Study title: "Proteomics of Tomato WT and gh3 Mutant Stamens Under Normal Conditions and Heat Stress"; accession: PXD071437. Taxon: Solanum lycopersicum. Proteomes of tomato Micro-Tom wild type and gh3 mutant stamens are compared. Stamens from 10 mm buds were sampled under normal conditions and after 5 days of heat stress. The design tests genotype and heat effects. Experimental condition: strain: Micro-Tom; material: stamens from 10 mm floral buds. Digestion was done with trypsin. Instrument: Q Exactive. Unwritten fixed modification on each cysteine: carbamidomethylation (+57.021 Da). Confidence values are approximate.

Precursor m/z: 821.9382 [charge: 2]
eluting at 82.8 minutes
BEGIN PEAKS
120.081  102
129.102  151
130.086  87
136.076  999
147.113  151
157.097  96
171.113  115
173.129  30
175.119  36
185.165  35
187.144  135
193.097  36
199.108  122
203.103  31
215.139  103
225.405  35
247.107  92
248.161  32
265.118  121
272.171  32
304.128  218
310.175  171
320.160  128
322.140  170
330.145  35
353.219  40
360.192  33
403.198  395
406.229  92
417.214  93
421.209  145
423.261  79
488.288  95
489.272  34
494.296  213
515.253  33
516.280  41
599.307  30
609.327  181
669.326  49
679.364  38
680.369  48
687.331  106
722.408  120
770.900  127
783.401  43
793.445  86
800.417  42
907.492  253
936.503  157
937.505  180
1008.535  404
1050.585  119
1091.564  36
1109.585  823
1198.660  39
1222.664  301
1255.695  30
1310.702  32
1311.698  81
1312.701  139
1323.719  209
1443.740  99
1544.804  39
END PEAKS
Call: VGYTITTNALDALYK
Estimated probability: 0.99
Formula: C75H119N17O24; Precursor error: +0.3 ppm; Cleavages seen: 13 of 14; Protein match: Dihydrolipoamide acetyltransferase component of pyruvate dehydrogenase complex (A0A3Q7IT31); Residues: 274-288; Protein's organism: Solanum lycopersicum; Observed mass: 1641.862 Da; Order taken from the database: V1-G2
Peak labels: 129.10 is a2, 130.09 is y1-NH3, 136.08 is Imm-Y, 147.11 is y1, 157.10 is b2, 187.14 is internal-TI-CO, 203.10 is internal-TT, 215.14 is internal-TI, 247.11 is internal-YT-H2O, 265.12 is internal-YT, 304.13 is internal-GYT-H2O, 310.18 is y2, 320.16 is b3, 322.14 is internal-GYT, 403.20 is b4-H2O, 406.23 is y3-NH3, 421.21 is b4, 423.26 is y3, 494.30 is y4, 516.28 is b5-H2O, 609.33 is y5, 722.41 is y6, 793.45 is y7, 907.49 is y8, 1008.54 is y9, 1091.56 is y10-H2O, 1109.59 is y10, 1222.66 is y11, 1323.72 is y12
Probable second peptide in the scan: TPMGGFLGSLSSVSATK [z=2] - 199.11 is b2, 248.16 is y2, 330.15 is b3, 679.36 is y7, 936.50 is y10, 1310.70 is y14